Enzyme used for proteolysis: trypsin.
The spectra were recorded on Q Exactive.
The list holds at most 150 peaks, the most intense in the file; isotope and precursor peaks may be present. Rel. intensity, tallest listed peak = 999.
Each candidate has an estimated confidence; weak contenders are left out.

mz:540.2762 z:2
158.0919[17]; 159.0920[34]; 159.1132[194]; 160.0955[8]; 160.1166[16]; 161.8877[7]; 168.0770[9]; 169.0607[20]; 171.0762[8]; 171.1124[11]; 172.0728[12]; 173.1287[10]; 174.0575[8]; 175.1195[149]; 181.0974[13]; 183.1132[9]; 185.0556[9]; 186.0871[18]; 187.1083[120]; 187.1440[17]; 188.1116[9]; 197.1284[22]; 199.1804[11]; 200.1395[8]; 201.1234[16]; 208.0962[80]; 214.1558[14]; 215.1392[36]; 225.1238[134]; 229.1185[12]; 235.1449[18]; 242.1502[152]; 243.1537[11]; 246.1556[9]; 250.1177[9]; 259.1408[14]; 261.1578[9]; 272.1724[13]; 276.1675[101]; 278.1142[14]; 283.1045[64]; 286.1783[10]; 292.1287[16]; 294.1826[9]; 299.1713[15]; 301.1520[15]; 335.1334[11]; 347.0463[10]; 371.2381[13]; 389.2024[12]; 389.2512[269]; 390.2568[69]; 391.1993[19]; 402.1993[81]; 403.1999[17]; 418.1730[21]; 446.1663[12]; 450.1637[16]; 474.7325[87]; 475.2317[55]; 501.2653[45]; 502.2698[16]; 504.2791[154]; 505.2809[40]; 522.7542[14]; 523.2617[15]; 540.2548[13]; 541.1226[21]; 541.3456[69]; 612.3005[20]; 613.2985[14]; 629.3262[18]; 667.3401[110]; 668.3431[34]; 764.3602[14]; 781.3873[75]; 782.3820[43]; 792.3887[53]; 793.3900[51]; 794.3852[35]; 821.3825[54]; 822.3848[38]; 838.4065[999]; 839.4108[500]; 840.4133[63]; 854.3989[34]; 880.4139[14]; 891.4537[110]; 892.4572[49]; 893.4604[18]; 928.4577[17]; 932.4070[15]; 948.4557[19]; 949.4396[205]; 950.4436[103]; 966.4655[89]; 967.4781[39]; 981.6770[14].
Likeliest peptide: LQGNYDLTR [0.99]
Modified residues: none
Chemical formula: C46H74N14O16
Precursor mass error: -2.7 ppm
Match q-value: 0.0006
Neutral mass: 1078.538 Da
Order taken from the database: none
Ions assigned:
y1-NH3: 158.09
int(GN): 172.07
y1: 175.12
int(QG): 186.09
int(LT-CO): 187.14
int(LT-H2O): 197.13
int(DL-CO): 201.12
a2: 214.16
int(LT): 215.14
b2-NH3: 225.12
int(DL): 229.12
b2: 242.15
b2 M+1: 243.15
int(NY-CO): 250.12
y2-NH3: 259.14
y2: 276.17
int(NY): 278.11
b3: 299.17
int(GNY): 335.13
y3-H2O: 371.24
y3: 389.25
y3 M+1: 390.26
y6(2+): 391.20
int(GNYD): 450.16
y8-H2O(2+): 474.73
y8-H2O(2+) M+1: 475.23
y4: 504.28
y4 M+1: 505.28
y5: 667.34
y5 M+1: 668.34
y6-NH3: 764.36
y6: 781.39
y7-NH3: 821.38
y7-NH3 M+1: 822.38
y7: 838.41
y7 M+1: 839.41
y7 M+2: 840.41
y8-H2O: 948.46
y8-NH3: 949.44
y8-NH3 M+1: 950.44
y8: 966.47